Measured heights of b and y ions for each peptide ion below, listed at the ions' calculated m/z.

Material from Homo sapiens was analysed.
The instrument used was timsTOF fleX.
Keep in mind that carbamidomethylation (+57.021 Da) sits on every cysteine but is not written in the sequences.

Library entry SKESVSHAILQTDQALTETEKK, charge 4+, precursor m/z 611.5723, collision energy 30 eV
-----
1) m_z: 345.177 | y: 54 | ann: b3
2) m_z: 368.198 | y: 58 | ann: y6 2+
3) m_z: 378.188 | y: 48 | ann: b7 2+
4) m_z: 413.706 | y: 49 | ann: b8 2+
5) m_z: 424.740 | y: 54 | ann: y7 2+
6) m_z: 470.248 | y: 63 | ann: b9 2+
7) m_z: 505.298 | y: 37 | ann: y4
8) m_z: 524.288 | y: 59 | ann: y9 2+
9) m_z: 526.790 | y: 50 | ann: b10 2+
10) m_z: 590.820 | y: 43 | ann: b11 2+
11) m_z: 632.325 | y: 52 | ann: y11 2+
12) m_z: 634.341 | y: 100 | ann: y5
13) m_z: 641.344 | y: 48 | ann: b12 2+
14) m_z: 696.354 | y: 37 | ann: y12 2+
15) m_z: 698.857 | y: 29 | ann: b13 2+
16) m_z: 735.388 | y: 47 | ann: y6
17) m_z: 752.896 | y: 54 | ann: y13 2+
18) m_z: 755.368 | y: 36 | ann: b7
19) m_z: 762.886 | y: 37 | ann: b14 2+
20) m_z: 798.405 | y: 60 | ann: b15 2+
21) m_z: 809.438 | y: 38 | ann: y14 2+
22) m_z: 826.405 | y: 18 | ann: b8
23) m_z: 848.472 | y: 29 | ann: y7
24) m_z: 854.947 | y: 46 | ann: b16 2+
25) m_z: 919.509 | y: 28 | ann: y8
26) m_z: 939.489 | y: 39 | ann: b9
27) m_z: 957.002 | y: 30 | ann: y17 2+
28) m_z: 1006.537 | y: 47 | ann: y18 2+
29) m_z: 1047.568 | y: 23 | ann: y9
30) m_z: 1052.573 | y: 20 | ann: b10
31) m_z: 1162.595 | y: 18 | ann: y10
32) m_z: 1180.632 | y: 31 | ann: b11
-----

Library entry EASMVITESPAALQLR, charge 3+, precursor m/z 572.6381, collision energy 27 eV
-----
1) m_z: 384.740 | y: 91 | ann: y7 2+
2) m_z: 416.262 | y: 42 | ann: y3
3) m_z: 428.256 | y: 64 | ann: y8 2+
4) m_z: 518.228 | y: 64 | ann: b5
5) m_z: 529.346 | y: 27 | ann: y4
6) m_z: 600.383 | y: 71 | ann: y5
7) m_z: 631.312 | y: 68 | ann: b6
8) m_z: 671.420 | y: 95 | ann: y6
9) m_z: 732.360 | y: 58 | ann: b7
10) m_z: 768.473 | y: 61 | ann: y7
11) m_z: 855.505 | y: 83 | ann: y8
12) m_z: 861.402 | y: 100 | ann: b8
13) m_z: 948.434 | y: 40 | ann: b9
14) m_z: 984.547 | y: 9 | ann: y9
-----

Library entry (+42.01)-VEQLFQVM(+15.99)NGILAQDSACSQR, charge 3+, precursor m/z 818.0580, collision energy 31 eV
-----
1) m_z: 476.201 | y: 34 | ann: y8 2+
2) m_z: 550.240 | y: 52 | ann: y4
3) m_z: 568.262 | y: 91 | ann: y10 2+
4) m_z: 621.277 | y: 59 | ann: y5
5) m_z: 708.309 | y: 60 | ann: y6
6) m_z: 823.336 | y: 45 | ann: y7
7) m_z: 951.395 | y: 100 | ann: y8
8) m_z: 1022.432 | y: 100 | ann: y9
-----

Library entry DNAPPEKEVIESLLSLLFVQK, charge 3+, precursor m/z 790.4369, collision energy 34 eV
-----
1) m_z: 230.077 | y: 58 | ann: b2
2) m_z: 301.114 | y: 32 | ann: b3
3) m_z: 374.240 | y: 19 | ann: y3
4) m_z: 374.242 | y: 71 | ann: y6 2+
5) m_z: 398.167 | y: 25 | ann: b4
6) m_z: 441.204 | y: 40 | ann: b8 2+
7) m_z: 474.300 | y: 40 | ann: y8 2+
8) m_z: 490.738 | y: 60 | ann: b9 2+
9) m_z: 521.308 | y: 93 | ann: y4
10) m_z: 547.280 | y: 82 | ann: b10 2+
11) m_z: 611.801 | y: 52 | ann: b11 2+
12) m_z: 624.262 | y: 17 | ann: b6
13) m_z: 634.392 | y: 40 | ann: y5
14) m_z: 655.317 | y: 78 | ann: b12 2+
15) m_z: 711.859 | y: 56 | ann: b13 2+
16) m_z: 747.476 | y: 49 | ann: y6
17) m_z: 752.357 | y: 29 | ann: b7
18) m_z: 768.401 | y: 47 | ann: b14 2+
19) m_z: 811.917 | y: 47 | ann: b15 2+
20) m_z: 834.508 | y: 100 | ann: y7
21) m_z: 868.459 | y: 46 | ann: b16 2+
22) m_z: 881.400 | y: 32 | ann: b8
23) m_z: 925.001 | y: 61 | ann: b17 2+
24) m_z: 947.592 | y: 73 | ann: y8
25) m_z: 980.468 | y: 37 | ann: b9
26) m_z: 998.536 | y: 17 | ann: b18 2+
27) m_z: 1048.070 | y: 43 | ann: b19 2+
28) m_z: 1060.677 | y: 20 | ann: y9
29) m_z: 1070.617 | y: 41 | ann: y19 2+
30) m_z: 1093.552 | y: 28 | ann: b10
31) m_z: 1147.708 | y: 27 | ann: y10
32) m_z: 1222.595 | y: 16 | ann: b11
33) m_z: 1276.751 | y: 18 | ann: y11
34) m_z: 1309.627 | y: 20 | ann: b12
35) m_z: 1422.711 | y: 29 | ann: b13
-----

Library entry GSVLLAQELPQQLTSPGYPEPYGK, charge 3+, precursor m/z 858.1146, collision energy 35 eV
-----
1) m_z: 244.129 | y: 27 | ann: b3
2) m_z: 357.213 | y: 27 | ann: b4
3) m_z: 367.198 | y: 16 | ann: y3
4) m_z: 464.250 | y: 28 | ann: y4
5) m_z: 470.297 | y: 34 | ann: b5
6) m_z: 504.245 | y: 57 | ann: y9 2+
7) m_z: 541.334 | y: 41 | ann: b6
8) m_z: 547.761 | y: 41 | ann: y10 2+
9) m_z: 593.293 | y: 17 | ann: y5
10) m_z: 598.285 | y: 17 | ann: y11 2+
11) m_z: 654.827 | y: 38 | ann: y12 2+
12) m_z: 669.393 | y: 34 | ann: b7
13) m_z: 690.346 | y: 89 | ann: y6
14) m_z: 718.856 | y: 35 | ann: y13 2+
15) m_z: 798.436 | y: 81 | ann: b8
16) m_z: 831.412 | y: 82 | ann: y15 2+
17) m_z: 853.409 | y: 25 | ann: y7
18) m_z: 887.954 | y: 17 | ann: y16 2+
19) m_z: 910.430 | y: 25 | ann: y8
20) m_z: 911.520 | y: 91 | ann: b9
21) m_z: 952.475 | y: 16 | ann: y17 2+
22) m_z: 1007.483 | y: 100 | ann: y9
23) m_z: 1008.572 | y: 8 | ann: b10
24) m_z: 1016.505 | y: 16 | ann: y18 2+
25) m_z: 1052.023 | y: 41 | ann: y19 2+
26) m_z: 1094.515 | y: 64 | ann: y10
27) m_z: 1108.565 | y: 25 | ann: y20 2+
28) m_z: 1136.631 | y: 20 | ann: b11
29) m_z: 1165.107 | y: 20 | ann: y21 2+
30) m_z: 1195.563 | y: 30 | ann: y11
31) m_z: 1214.642 | y: 15 | ann: y22 2+
32) m_z: 1264.690 | y: 24 | ann: b12
33) m_z: 1308.647 | y: 16 | ann: y12
34) m_z: 1377.774 | y: 20 | ann: b13
35) m_z: 1436.706 | y: 3 | ann: y13
36) m_z: 1478.821 | y: 6 | ann: b14
37) m_z: 1565.853 | y: 12 | ann: b15
38) m_z: 1661.817 | y: 12 | ann: y15
-----

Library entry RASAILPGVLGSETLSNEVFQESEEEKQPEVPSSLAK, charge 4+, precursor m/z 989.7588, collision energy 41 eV
-----
1) m_z: 383.732 | y: 70 | ann: b8 2+
2) m_z: 433.266 | y: 69 | ann: b9 2+
3) m_z: 489.808 | y: 58 | ann: b10 2+
4) m_z: 499.299 | y: 57 | ann: b5
5) m_z: 592.338 | y: 60 | ann: y11 2+
6) m_z: 602.351 | y: 30 | ann: y6
7) m_z: 612.383 | y: 49 | ann: b6
8) m_z: 626.356 | y: 74 | ann: b13 2+
9) m_z: 676.880 | y: 44 | ann: b14 2+
10) m_z: 733.422 | y: 41 | ann: b15 2+
11) m_z: 766.457 | y: 51 | ann: b8
12) m_z: 776.938 | y: 49 | ann: b16 2+
13) m_z: 865.525 | y: 29 | ann: b9
14) m_z: 893.939 | y: 49 | ann: y16 2+
15) m_z: 898.481 | y: 61 | ann: b18 2+
16) m_z: 927.515 | y: 7 | ann: y9
17) m_z: 1021.549 | y: 42 | ann: b20 2+
18) m_z: 1035.631 | y: 18 | ann: b11
19) m_z: 1055.573 | y: 43 | ann: y10
20) m_z: 1081.037 | y: 100 | ann: y19 2+
21) m_z: 1145.558 | y: 16 | ann: y20 2+
22) m_z: 1183.668 | y: 7 | ann: y11
23) m_z: 1202.579 | y: 31 | ann: y21 2+
24) m_z: 1246.095 | y: 48 | ann: y22 2+
25) m_z: 1302.637 | y: 47 | ann: y23 2+
26) m_z: 1353.161 | y: 33 | ann: y24 2+
27) m_z: 1417.682 | y: 43 | ann: y25 2+
28) m_z: 1451.227 | y: 24 | ann: b27 2+
29) m_z: 1489.709 | y: 56 | ann: y27 2+
-----

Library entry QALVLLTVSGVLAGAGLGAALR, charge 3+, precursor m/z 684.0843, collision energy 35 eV
-----
1) m_z: 313.187 | y: 25 | ann: b3
2) m_z: 359.240 | y: 18 | ann: y3
3) m_z: 412.255 | y: 25 | ann: b4
4) m_z: 430.277 | y: 19 | ann: y4
5) m_z: 485.296 | y: 37 | ann: y11 2+
6) m_z: 487.299 | y: 21 | ann: y5
7) m_z: 525.340 | y: 13 | ann: b5
8) m_z: 600.383 | y: 24 | ann: y6
9) m_z: 638.424 | y: 15 | ann: b6
10) m_z: 657.404 | y: 37 | ann: y7
11) m_z: 728.441 | y: 40 | ann: y8
12) m_z: 739.471 | y: 12 | ann: b7
13) m_z: 785.463 | y: 100 | ann: y9
14) m_z: 838.540 | y: 7 | ann: b8
15) m_z: 856.500 | y: 24 | ann: y10
16) m_z: 969.584 | y: 48 | ann: y11
17) m_z: 982.593 | y: 20 | ann: b10
18) m_z: 1081.662 | y: 14 | ann: b11
19) m_z: 1125.674 | y: 8 | ann: y13
20) m_z: 1194.746 | y: 10 | ann: b12
21) m_z: 1212.706 | y: 23 | ann: y14
22) m_z: 1322.804 | y: 20 | ann: b14
-----

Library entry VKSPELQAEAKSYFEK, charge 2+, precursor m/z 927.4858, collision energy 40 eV
-----
1) m_z: 423.224 | y: 44 | ann: y3
2) m_z: 673.319 | y: 29 | ann: y5
3) m_z: 782.441 | y: 81 | ann: b7
4) m_z: 853.478 | y: 29 | ann: b8
5) m_z: 872.451 | y: 22 | ann: y7
6) m_z: 982.520 | y: 55 | ann: b9
7) m_z: 1001.494 | y: 51 | ann: y8
8) m_z: 1072.531 | y: 100 | ann: y9
9) m_z: 1181.652 | y: 9 | ann: b11
10) m_z: 1626.801 | y: 48 | ann: y14
-----

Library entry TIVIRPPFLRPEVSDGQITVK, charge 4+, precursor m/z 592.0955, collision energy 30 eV
-----
1) m_z: 314.207 | y: 50 | ann: b3
2) m_z: 424.230 | y: 72 | ann: y8 2+
3) m_z: 460.313 | y: 27 | ann: y4
4) m_z: 586.812 | y: 48 | ann: y11 2+
5) m_z: 645.393 | y: 71 | ann: y6
6) m_z: 721.404 | y: 85 | ann: y13 2+
7) m_z: 760.420 | y: 41 | ann: y7
8) m_z: 803.477 | y: 73 | ann: b14 2+
9) m_z: 843.465 | y: 44 | ann: y15 2+
10) m_z: 847.452 | y: 100 | ann: y8
11) m_z: 860.991 | y: 99 | ann: b15 2+
12) m_z: 946.520 | y: 50 | ann: y9
13) m_z: 1060.597 | y: 63 | ann: b19 2+
-----

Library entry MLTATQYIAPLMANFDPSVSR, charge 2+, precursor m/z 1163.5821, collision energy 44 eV
-----
1) m_z: 245.132 | y: 43 | ann: b2
2) m_z: 346.180 | y: 65 | ann: b3
3) m_z: 518.264 | y: 44 | ann: b5
4) m_z: 545.304 | y: 37 | ann: y5
5) m_z: 646.323 | y: 55 | ann: b6
6) m_z: 660.331 | y: 58 | ann: y6
7) m_z: 809.386 | y: 97 | ann: b7
8) m_z: 921.442 | y: 8 | ann: y8
9) m_z: 922.470 | y: 50 | ann: b8
10) m_z: 992.480 | y: 55 | ann: y9
11) m_z: 993.507 | y: 100 | ann: b9
12) m_z: 1333.657 | y: 8 | ann: y12
13) m_z: 1334.685 | y: 18 | ann: b12
14) m_z: 1404.694 | y: 30 | ann: y13
15) m_z: 1405.722 | y: 8 | ann: b13
-----

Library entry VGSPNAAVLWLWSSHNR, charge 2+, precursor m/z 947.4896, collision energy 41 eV
-----
1) m_z: 426.221 | y: 65 | ann: y3
2) m_z: 513.253 | y: 76 | ann: y4
3) m_z: 526.262 | y: 21 | ann: b6
4) m_z: 597.299 | y: 83 | ann: b7
5) m_z: 600.285 | y: 40 | ann: y5
6) m_z: 696.367 | y: 92 | ann: b8
7) m_z: 786.364 | y: 100 | ann: y6
8) m_z: 809.452 | y: 52 | ann: b9
9) m_z: 899.448 | y: 36 | ann: y7
10) m_z: 995.531 | y: 60 | ann: b10
11) m_z: 1085.528 | y: 70 | ann: y8
12) m_z: 1108.615 | y: 37 | ann: b11
13) m_z: 1198.612 | y: 36 | ann: y9
14) m_z: 1294.694 | y: 63 | ann: b12
15) m_z: 1297.680 | y: 9 | ann: y10
16) m_z: 1368.717 | y: 31 | ann: y11
-----